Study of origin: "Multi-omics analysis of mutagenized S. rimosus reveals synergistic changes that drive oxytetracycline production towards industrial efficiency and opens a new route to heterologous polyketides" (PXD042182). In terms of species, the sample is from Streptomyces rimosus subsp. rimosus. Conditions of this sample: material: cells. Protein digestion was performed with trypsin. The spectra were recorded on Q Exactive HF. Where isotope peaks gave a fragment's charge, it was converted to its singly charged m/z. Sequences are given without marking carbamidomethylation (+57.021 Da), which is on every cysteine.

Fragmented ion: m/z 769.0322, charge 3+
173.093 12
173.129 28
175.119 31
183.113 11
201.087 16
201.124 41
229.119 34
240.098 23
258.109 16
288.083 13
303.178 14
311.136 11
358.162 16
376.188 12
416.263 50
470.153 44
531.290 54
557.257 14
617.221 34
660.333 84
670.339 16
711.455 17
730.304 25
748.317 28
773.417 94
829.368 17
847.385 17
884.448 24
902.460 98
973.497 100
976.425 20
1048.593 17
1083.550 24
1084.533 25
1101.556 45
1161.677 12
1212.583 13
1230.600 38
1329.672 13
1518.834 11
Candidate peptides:
- EAGDDFLVEVEQAELEDLQR: 0.99
Modified residues: none; Matched intensity: 89%; Cleavages seen: 15 of 19; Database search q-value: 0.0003; Protein match: Uncharacterized protein (SRIMR7_09925, A0ABY3YWM9); Residues the ladder does not order: E1-A2, D4-L7
Peak assignments:
y8 973.50
y7 902.46
y6 773.42
y5 660.33
y4 531.29
y3 416.26
y9 1101.56
b5-H2O 470.15
internal VE-CO 201.12
y10 1230.60
b6-H2O 617.22
internal VE 229.12
y1 175.12
b7 748.32
y9-NH3 1084.53
b7-H2O 730.30
y9-H2O 1083.55
y7-H2O 884.45
b3-H2O 240.10
b9 976.43
b8 847.39
b8-H2O 829.37
b2 201.09
internal EVE 358.16
b3 258.11
y2 303.18
y11 1329.67
y10-H2O 1212.58
internal GDD 288.08
a2 173.09
internal DFL 376.19